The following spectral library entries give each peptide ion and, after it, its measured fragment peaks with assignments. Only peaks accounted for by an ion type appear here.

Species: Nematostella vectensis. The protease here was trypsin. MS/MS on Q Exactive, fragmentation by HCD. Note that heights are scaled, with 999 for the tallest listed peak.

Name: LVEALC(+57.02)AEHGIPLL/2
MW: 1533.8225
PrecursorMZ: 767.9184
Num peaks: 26
110.072 131 immonium H
133.043 54 immonium C(cam)
173.092 49 internal EA-CO
183.149 921 internal IP-CO
185.165 710 a2
201.087 67 internal EA
211.144 999 internal IP
213.160 465 b2
227.175 31 y2-H2O
245.186 264 y2
268.165 53 internal GIP
300.155 64 internal VEA
308.170 31 internal HGI
314.171 62 internal EAL
342.202 114 b3
342.238 978 y3
413.243 101 b4
540.759 32 b10++
991.497 51 y9-H2O
1009.507 82 y9
1023.495 81 b9
1080.515 427 b10
1122.600 29 y10
1193.600 538 b11
1322.661 74 y12
1323.668 76 y12 M+1
Conf.: 0.99